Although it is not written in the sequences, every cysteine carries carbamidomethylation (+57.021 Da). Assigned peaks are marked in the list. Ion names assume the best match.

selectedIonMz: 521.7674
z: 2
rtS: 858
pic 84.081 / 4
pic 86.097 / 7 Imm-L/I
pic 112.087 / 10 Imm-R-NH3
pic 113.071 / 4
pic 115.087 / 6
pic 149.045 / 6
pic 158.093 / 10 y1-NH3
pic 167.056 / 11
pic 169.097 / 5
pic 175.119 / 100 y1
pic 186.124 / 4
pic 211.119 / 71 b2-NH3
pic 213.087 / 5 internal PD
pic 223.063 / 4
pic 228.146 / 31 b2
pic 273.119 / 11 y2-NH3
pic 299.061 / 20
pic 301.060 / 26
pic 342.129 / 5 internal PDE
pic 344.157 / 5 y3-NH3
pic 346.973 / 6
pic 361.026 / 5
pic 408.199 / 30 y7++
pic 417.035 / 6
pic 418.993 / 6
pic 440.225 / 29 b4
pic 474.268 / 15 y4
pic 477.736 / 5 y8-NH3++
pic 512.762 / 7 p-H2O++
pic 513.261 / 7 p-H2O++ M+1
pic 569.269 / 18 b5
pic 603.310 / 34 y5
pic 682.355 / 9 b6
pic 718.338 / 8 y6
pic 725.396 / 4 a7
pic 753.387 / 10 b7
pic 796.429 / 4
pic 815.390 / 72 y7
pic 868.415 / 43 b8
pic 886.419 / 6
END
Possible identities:
1) ARPDELADR	0.99
Chemical formula: C42H71N15O16
Precursor error: -0.1 ppm
Source protein: Alanine--tRNA ligase (alaS, Q0RF65)
Position in protein: 725-733
Taxon: Frankia alni
Stretches of unproven order: A1-R2

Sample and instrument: In terms of species, the sample is from Frankia alni ACN14a. Experimental condition: strain: ACN14a. The peptides result from digestion with trypsin. Instrument for these spectra: Q Exactive.